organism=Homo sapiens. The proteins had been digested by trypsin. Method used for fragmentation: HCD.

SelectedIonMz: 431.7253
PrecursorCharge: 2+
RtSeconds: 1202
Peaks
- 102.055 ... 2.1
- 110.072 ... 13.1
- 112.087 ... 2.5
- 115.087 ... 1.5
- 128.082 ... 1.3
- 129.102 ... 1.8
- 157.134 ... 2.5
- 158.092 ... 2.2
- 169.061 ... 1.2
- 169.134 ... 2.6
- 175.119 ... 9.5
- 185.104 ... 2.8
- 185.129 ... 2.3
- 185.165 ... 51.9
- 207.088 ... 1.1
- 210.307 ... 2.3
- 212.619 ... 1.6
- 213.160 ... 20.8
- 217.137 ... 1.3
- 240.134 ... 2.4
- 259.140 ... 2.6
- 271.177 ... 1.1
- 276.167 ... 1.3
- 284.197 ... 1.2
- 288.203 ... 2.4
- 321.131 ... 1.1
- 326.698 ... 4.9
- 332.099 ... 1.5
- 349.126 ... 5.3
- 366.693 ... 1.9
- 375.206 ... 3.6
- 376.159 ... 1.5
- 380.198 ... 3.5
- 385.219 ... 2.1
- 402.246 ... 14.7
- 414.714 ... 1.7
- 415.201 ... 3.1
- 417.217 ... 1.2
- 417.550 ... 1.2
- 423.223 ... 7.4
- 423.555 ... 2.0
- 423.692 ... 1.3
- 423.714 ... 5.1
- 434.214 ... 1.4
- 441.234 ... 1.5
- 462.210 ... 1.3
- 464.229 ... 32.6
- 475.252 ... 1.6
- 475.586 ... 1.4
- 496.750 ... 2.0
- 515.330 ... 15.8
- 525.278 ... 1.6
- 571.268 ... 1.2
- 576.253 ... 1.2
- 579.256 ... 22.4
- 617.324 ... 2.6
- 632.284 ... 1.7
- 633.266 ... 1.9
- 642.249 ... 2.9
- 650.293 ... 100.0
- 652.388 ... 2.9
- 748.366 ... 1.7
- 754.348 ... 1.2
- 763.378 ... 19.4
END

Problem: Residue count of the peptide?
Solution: 8 amino acid residues.

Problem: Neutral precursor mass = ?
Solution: 861.436 Da; that is (m/z − 1.00728) times 2.

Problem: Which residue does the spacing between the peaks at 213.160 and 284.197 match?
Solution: Between the peaks lies a gap of 71.037, matching alanine (A), for which the residue mass is 71.037.

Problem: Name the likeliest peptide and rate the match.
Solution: VLADGMTR 99%

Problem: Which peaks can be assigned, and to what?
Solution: 112.087: Imm-R-NH3, 157.134: int. LA-CO, 158.092: y1-NH3, 175.119: y1, 185.129: int. LA, 185.165: a2, 213.160: b2, 259.140: y2-NH3, 276.167: y2, 284.197: b3, 464.229: y4, 579.256: y5, 632.284: y6-H2O, 633.266: y6-NH3, 650.293: y6, 763.378: y7

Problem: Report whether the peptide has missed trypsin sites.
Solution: None were missed.

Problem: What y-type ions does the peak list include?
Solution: y1, y2, y4, y5, y6 and y7.